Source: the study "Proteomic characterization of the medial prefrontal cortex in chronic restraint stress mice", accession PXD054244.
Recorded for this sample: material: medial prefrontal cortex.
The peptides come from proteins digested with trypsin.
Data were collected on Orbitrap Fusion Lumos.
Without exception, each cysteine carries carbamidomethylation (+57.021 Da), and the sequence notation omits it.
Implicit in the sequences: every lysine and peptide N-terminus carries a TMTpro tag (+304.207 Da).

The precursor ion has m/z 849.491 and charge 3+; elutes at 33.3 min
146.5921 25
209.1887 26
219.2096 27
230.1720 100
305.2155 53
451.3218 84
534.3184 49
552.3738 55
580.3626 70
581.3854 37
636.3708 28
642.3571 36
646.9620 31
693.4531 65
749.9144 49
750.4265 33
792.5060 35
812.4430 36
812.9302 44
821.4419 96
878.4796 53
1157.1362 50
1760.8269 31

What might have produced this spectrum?
KSQDSEVDSGIVIEK
Estimated probability: 99%

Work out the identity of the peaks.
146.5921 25 unassigned
209.1887 26 unassigned
219.2096 27 unassigned
230.1720 100 unassigned
305.2155 53 whole tag
451.3218 84 y1
534.3184 49 b4++
552.3738 55 unassigned
580.3626 70 y2
581.3854 37 unassigned
636.3708 28 unassigned
642.3571 36 b6++
646.9620 31 unassigned
693.4531 65 y3
749.9144 49 unassigned
750.4265 33 unassigned
792.5060 35 y4
812.4430 36 b10-H2O++
812.9302 44 b10-NH3++
821.4419 96 b10++
878.4796 53 unassigned
1157.1362 50 unassigned
1760.8269 31 unassigned